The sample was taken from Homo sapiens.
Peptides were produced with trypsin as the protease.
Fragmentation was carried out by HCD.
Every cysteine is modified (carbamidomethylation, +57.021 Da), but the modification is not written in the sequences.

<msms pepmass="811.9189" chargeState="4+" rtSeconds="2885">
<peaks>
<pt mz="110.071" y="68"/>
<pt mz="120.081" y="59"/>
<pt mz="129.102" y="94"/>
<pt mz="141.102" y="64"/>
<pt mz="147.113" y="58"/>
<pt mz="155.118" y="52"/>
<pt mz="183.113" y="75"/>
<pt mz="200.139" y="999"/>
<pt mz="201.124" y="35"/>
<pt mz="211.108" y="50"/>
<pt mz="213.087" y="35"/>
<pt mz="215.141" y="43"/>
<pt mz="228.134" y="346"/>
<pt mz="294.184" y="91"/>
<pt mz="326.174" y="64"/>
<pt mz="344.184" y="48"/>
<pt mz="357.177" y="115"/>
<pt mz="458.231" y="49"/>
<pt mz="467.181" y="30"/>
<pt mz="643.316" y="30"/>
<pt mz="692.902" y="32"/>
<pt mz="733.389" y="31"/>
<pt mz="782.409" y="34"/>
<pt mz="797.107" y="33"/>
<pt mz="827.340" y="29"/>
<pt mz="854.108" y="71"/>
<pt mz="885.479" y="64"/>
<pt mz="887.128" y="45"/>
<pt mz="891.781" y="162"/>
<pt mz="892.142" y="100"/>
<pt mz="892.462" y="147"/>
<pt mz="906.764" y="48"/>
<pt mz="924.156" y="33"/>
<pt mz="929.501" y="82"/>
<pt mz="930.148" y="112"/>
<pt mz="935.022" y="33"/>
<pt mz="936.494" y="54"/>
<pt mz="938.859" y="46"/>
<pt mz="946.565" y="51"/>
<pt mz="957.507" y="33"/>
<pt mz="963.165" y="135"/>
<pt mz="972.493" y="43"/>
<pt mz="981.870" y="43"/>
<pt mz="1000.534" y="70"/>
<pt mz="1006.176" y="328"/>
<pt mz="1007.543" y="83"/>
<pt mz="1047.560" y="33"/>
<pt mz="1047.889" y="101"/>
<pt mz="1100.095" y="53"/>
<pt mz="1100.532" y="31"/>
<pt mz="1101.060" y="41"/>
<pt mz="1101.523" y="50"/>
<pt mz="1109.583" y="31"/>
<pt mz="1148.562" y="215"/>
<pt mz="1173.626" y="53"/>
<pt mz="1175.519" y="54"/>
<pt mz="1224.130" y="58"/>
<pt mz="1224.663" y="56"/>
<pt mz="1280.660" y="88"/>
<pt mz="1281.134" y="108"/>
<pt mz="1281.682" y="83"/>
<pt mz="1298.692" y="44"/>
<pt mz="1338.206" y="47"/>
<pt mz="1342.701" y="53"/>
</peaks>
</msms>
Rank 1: NIETIINTFHQYSVKLGHPDTLNQGEFK at M+1 0.75 / NIETIIN[Deamidated]TFHQYSVKLGHPDTLNQGEFK 0.10
From protein: Protein S100-A9 (S100A9, P06702) | Position in protein: 11-38 | Taxon: Homo sapiens | Neutral mass: 3243.646 Da (M+1 peak)
Peak assignments under the best match:
ion	m/z
H immonium	110.071
F immonium	120.081
y1-H2O	129.102
y1	147.113
a2	200.139
b2-NH3	211.108
internal PD	213.087
internal TI	215.141
b2	228.134
y2	294.184
internal IET-H2O	326.174
internal IET	344.184
b3	357.177
b4	458.231
y11++	643.316
y20+++	782.409
y22+++	854.108
y16++	885.479
y23+++	891.781
y8	936.494
y25+++	963.165
y26+++	1006.176
y10	1148.562